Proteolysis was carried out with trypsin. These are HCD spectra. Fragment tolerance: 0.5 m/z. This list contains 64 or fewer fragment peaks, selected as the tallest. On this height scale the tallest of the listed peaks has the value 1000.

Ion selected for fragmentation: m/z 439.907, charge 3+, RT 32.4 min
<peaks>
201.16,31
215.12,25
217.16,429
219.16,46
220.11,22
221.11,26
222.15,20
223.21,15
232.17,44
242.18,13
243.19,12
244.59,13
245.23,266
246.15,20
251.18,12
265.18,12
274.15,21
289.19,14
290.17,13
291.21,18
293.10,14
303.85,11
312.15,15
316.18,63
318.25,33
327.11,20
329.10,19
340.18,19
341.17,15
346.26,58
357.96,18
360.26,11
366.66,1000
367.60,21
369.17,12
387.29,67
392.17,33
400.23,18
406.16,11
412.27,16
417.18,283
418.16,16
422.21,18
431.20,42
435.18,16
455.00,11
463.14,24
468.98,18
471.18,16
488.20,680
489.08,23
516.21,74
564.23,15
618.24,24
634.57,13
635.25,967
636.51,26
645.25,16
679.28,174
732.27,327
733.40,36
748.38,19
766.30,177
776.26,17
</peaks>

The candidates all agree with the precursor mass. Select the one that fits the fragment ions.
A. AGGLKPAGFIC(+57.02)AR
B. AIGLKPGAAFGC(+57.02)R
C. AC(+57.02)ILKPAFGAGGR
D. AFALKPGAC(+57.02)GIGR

The answer is C.

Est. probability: 0.95
Explained peaks: 318.25 y7^2 | 327.11 b3-H2O | 366.66 y8^2 | 417.18 y5 | 418.16 y5+i | 635.25 y7 | 732.27 y8 | 733.40 y8+i